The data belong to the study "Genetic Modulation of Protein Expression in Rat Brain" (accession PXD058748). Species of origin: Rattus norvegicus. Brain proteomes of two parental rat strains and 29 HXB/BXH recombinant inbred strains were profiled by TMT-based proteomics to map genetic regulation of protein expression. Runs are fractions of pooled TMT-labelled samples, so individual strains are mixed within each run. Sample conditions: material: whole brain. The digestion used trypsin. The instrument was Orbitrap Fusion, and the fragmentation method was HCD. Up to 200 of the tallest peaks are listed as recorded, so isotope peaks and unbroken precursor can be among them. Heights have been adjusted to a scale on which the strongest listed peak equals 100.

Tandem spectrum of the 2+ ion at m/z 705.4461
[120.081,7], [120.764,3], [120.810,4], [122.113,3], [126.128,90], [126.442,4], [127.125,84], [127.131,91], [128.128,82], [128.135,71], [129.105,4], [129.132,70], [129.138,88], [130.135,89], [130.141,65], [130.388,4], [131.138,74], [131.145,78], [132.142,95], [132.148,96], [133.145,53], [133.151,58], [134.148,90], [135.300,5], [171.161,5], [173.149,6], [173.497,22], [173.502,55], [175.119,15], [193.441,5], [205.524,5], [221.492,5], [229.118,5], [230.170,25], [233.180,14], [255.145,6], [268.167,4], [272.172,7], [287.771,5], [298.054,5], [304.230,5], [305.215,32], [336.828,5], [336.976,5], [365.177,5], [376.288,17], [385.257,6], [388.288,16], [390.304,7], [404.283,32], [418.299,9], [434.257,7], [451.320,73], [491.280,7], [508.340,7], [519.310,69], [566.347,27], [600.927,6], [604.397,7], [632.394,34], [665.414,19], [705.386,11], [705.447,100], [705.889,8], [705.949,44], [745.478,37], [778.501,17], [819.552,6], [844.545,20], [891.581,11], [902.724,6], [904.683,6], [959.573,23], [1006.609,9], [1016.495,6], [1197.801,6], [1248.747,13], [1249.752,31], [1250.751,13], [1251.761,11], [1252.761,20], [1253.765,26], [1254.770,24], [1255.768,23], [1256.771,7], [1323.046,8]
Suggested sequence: (tmtpro)-VDILVDK(tmtpro)
Assignment confidence: 99%
Other candidates: none
Mods: a TMTpro tag on the N-terminus and a TMTpro tag on K7
Calculated monoisotopic mass: 1408.8787 Da
Mass error: -0.7 ppm
Intensity explained: 78%
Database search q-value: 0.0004
What each peak is: 126.13: reporter ion, 127.13: reporter ion, 127.13: reporter ion, 128.13: reporter ion, 128.14: reporter ion, 129.13: reporter ion, 129.14: reporter ion, 130.14: reporter ion, 130.14: reporter ion, 131.14: reporter ion, 131.15: reporter ion, 132.14: reporter ion, 132.15: reporter ion, 133.15: reporter ion, 133.15: reporter ion, 134.15: reporter ion, 229.12: int. DI, 305.22: cleaved tag, 376.29: a1, 404.28: b1, 451.32: y1, 519.31: b2, 566.35: y2, 604.40: a3, 632.39: b3, 665.41: y3, 705.45: parent++, 705.95: parent++ isotope, 745.48: b4, 778.50: y4, 844.55: b5, 891.58: y5, 959.57: b6, 1006.61: y6